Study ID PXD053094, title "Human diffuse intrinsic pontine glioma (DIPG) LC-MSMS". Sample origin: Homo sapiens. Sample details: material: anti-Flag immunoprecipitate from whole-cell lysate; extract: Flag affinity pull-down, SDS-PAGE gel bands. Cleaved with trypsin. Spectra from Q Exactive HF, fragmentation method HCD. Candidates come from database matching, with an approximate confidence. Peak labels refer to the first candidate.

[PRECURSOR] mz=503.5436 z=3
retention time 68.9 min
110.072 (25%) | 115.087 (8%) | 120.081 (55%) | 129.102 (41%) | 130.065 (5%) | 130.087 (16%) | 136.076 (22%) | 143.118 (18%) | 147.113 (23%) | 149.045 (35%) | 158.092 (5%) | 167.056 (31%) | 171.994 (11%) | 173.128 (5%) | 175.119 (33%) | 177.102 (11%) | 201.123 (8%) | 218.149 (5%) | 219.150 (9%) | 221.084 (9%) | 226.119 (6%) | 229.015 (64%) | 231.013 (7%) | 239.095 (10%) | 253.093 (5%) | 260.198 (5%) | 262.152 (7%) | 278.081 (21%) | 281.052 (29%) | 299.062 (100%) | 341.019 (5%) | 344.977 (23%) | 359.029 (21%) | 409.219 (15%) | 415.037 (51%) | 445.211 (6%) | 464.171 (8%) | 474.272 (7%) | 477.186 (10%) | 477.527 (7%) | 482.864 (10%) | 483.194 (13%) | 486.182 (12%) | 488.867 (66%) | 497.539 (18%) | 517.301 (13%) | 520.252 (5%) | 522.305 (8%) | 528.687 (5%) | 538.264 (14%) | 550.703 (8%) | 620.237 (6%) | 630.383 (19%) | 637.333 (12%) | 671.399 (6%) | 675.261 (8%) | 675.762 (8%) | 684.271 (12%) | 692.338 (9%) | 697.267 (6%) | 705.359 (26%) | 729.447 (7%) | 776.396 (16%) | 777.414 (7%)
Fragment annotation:
| m/z | ion |
|---|---|
| 175.119 | y1+ +R |
| 262.152 | y2+ +S |
| 409.219 | y3+ +F |
| 538.264 | y4+ +E |
| 226.119 | b2+ +PQ |
| 158.092 | y1-NH3+ |
| 520.252 | y4-H2O+ |
| 497.539 | precursor-H2O+++ |
| 120.081 | imm. F |
| 136.076 | imm. Y |
Likeliest peptide: PQYQTWEEFSR, carrying a calcium ion in place of two protons (+37.947 Da) at an undetermined site (prob. 75%)
Measured neutral mass: 1507.609 Da